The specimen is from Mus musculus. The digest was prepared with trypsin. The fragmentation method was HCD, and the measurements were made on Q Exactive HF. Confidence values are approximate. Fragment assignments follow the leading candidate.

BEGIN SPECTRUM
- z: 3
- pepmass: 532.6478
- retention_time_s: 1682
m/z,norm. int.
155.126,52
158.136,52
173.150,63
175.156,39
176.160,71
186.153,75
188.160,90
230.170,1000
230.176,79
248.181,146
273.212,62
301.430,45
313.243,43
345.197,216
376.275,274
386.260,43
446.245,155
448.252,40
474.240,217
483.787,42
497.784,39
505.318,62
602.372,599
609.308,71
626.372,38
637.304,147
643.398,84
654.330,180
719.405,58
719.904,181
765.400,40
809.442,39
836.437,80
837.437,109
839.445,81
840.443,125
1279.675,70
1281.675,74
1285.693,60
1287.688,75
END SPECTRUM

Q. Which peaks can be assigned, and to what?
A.
mz,ion
376.28,y1
505.32,y2
602.37,y3
626.37,y6++
345.20,b1
474.24,b2
637.30,b3
497.78,b4++
446.25,a2
609.31,a3
230.17,tag ion

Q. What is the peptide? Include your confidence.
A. [TMT6plex]-DEYK[TMT6plex]PEK[TMT6plex] - high, 99%

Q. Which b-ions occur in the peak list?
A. b1, b2, b3 and b4.

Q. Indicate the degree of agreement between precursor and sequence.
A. With a calculated m/z of 532.6464, the error comes to +2.5 ppm.